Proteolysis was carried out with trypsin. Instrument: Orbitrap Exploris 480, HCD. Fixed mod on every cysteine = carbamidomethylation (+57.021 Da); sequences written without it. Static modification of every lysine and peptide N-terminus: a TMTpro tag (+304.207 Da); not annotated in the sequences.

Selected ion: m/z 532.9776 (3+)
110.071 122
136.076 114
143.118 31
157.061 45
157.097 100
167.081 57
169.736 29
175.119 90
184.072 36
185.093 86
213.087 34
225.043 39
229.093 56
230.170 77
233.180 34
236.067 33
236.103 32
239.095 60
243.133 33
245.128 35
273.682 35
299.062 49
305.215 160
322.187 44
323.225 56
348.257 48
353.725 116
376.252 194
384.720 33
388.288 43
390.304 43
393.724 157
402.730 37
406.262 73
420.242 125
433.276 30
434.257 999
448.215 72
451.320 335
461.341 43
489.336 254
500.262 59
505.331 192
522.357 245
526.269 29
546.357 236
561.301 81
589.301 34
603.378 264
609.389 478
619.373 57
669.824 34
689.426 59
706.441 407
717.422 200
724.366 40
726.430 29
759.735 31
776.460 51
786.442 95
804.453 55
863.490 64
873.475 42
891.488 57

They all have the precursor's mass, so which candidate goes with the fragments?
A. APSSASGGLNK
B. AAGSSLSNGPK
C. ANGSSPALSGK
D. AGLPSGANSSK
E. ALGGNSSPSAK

ALGGNSSPSAK, option E. b and y ions matched: 2 for A, 2 for B, 2 for C, 4 for D and 12 for E.

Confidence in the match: firm
Fragment annotation: 157.097 [internal-SP-28] | 167.081 [internal-SP-18] | 185.093 [internal-SP] | 229.093 [internal-GGN] | 305.215 [tag ion] | 348.257 [a1] | 353.725 [y4(2+)] | 376.252 [b1] | 451.320 [y1] | 461.341 [a2] | 489.336 [b2] | 505.331 [y2-17] | 522.357 [y2] | 546.357 [b3] | 603.378 [b4] | 609.389 [y3] | 689.426 [a5] | 706.441 [y4] | 717.422 [b5] | 776.460 [a6] | 786.442 [b6-18] | 804.453 [b6] | 863.490 [a7] | 873.475 [b7-18] | 891.488 [b7]